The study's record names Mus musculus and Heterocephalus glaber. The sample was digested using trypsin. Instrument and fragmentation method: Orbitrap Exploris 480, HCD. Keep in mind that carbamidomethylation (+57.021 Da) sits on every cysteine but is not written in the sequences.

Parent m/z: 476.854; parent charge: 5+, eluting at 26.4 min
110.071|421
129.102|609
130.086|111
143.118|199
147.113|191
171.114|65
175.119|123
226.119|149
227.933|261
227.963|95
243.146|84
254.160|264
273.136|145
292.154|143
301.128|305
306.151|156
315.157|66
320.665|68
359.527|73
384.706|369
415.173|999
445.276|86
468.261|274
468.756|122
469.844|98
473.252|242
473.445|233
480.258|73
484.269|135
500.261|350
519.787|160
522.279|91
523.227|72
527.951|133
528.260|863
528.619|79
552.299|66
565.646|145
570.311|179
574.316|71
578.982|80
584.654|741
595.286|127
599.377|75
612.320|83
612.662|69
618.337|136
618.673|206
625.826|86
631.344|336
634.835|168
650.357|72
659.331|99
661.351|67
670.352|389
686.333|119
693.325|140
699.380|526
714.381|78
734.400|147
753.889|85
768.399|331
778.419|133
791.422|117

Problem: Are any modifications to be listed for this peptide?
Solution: No, nothing to report.

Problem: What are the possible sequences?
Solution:
  HYGGLTGLNKAETAAKHGEAQVK [99%]

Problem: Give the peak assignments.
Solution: 110.07 -> immonium H; 129.10 -> y1-H2O; 130.09 -> y1-NH3; 143.12 -> GL-CO internal; 147.11 -> y1; 171.11 -> GL internal; 243.15 -> NK internal; 273.14 -> a2; 301.13 -> b2; 306.15 -> b6-H2O++; 315.16 -> b6++; 384.71 -> y7++; 415.17 -> b4; 445.28 -> y4; 473.25 -> p-H2O^5; 473.45 -> p-NH3^5; 484.27 -> y9++; 500.26 -> a5; 519.79 -> y10++; 527.95 -> y15+++; 528.26 -> b5; 565.65 -> y16+++; 570.31 -> y11++; 574.32 -> y5; 584.65 -> y17+++; 612.32 -> b12-H2O++; 618.34 -> y18+++; 618.67 -> y18+++ M+1; 625.83 -> y12-H2O++; 631.34 -> y6; 634.84 -> y12++; 661.35 -> y13-H2O++; 670.35 -> y13++; 686.33 -> b7; 734.40 -> y14++; 768.40 -> y7; 791.42 -> y15++

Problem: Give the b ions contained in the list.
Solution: b2, b4, b5, b6 and b7.

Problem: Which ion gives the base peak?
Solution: The signal at m/z 415.173 corresponds to b4, namely the first 4 residues (HYGG), charge 1+.